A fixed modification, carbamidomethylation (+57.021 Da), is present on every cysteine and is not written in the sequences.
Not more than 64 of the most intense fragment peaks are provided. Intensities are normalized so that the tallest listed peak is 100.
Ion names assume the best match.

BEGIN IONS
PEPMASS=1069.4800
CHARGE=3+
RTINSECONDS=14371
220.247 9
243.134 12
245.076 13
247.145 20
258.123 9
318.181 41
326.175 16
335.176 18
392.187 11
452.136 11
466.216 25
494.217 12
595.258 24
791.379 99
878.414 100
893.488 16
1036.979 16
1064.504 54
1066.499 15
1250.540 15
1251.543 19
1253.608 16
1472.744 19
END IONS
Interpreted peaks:
  335.176 y3
  466.216 y4
  595.258 y5
  791.379 y7
  878.414 y8
  1064.504 y9
  1250.540 y11
  247.145 b2
  318.181 b3
  245.076 internal DE
  258.123 internal AW
  1251.543 y11 isotope
Peptide: VFAWGMGTNYQLGTGQDEDAWSPVEMMGK with an M+1 precursor, probability 85%
Modifications: none; Chemical formula: C141H205N35O45S3; Bonds covered: 9 of 28; Neutral mass: 3205.418 Da (M+1 peak); Order not fixed by the main ion series: V1-F2, W4-E18, D19-A20, P23-V24, M27-K29

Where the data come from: The sample was prepared from Homo sapiens. Experimental condition: material: colon mucosa biopsy (sigmoid); clinical group: healthy control; method: nanoLC C18, Q Exactive Plus, positive DDA, label-free. The peptides result from digestion with trypsin. Fragmentation used: HCD.